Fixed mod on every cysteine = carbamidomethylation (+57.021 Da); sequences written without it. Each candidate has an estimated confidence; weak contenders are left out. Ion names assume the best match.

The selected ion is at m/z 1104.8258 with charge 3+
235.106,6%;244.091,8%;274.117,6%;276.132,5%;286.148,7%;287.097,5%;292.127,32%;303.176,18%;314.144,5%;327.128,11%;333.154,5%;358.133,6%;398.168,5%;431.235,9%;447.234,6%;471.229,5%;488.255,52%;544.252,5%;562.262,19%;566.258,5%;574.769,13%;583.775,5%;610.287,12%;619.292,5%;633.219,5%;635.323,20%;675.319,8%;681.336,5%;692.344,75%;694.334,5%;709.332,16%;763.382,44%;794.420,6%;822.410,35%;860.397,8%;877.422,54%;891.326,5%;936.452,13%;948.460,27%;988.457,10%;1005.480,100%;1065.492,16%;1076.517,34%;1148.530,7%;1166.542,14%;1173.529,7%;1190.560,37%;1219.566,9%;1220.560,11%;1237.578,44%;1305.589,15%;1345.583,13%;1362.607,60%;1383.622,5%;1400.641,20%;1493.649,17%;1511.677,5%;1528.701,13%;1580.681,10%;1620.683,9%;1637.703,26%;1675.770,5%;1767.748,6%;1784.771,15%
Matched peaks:
303.176 y2
431.235 y3
488.255 y4
635.323 y5
692.344 y6
763.382 y7
877.422 y8
948.460 y9
1005.480 y10
1076.517 y11
1190.560 y12
1305.589 y13
1362.607 y14
1493.649 y15
1580.681 y16
1637.703 y17
1784.771 y18
447.234 b4
562.262 b5
709.332 b6
822.410 b7
936.452 b8
1065.492 b9
1166.542 b10
583.775 b10^2
1237.578 b11
619.292 b11^2
1400.641 b12
1528.701 b13
1675.770 b14
286.148 y2-NH3
471.229 y4-NH3
675.319 y6-NH3
860.397 y8-NH3
988.457 y10-NH3
1173.529 y12-NH3
1345.583 y14-NH3
1620.683 y17-NH3
1767.748 y18-NH3
544.252 b5-H2O
1148.530 b10-H2O
574.769 b10-H2O^2
1219.566 b11-H2O
1220.560 b11-NH3
610.287 b11-H2O^2
1383.622 b12-NH3
1511.677 b13-NH3
681.336 a6
794.420 a7
235.106 AY internal
244.091 NE internal
276.132 QF internal
287.097 GDN internal
292.127 YQ internal
314.144 GQQ internal
333.154 QFG internal
358.133 GDNA internal
Best hit: KGNFDFINETAYQFGSMGDNAGANAGFGQQR (near certain, 99%)
Modified residues: none; Chemical formula: C143H206N42O48S; Monoisotopic mass: 3311.4690 Da; Error: -4.1 ppm; Cleavages seen: 26 of 30; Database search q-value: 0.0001; Protein match: Alginate export domain-containing protein (NITMOv2_4425, A0A0K2GIM6); Taxon: Nitrospira moscoviensis; Precursor neutral mass: 3311.456 Da

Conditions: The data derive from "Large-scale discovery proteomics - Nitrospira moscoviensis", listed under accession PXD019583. Organism: Nitrospira moscoviensis. Sample details: run type: fraction series; strain: M-1; genome: NZ_CP011801.1; material: cells; medium: NOB mineral salts medium with nitrite; setting: membrane bioreactor, steady state; extract: soluble protein fraction, high pH reversed-phase fractionated; fraction: high pH fraction 7. Digestion was done with trypsin. Tandem mass spectra were obtained on Q Exactive.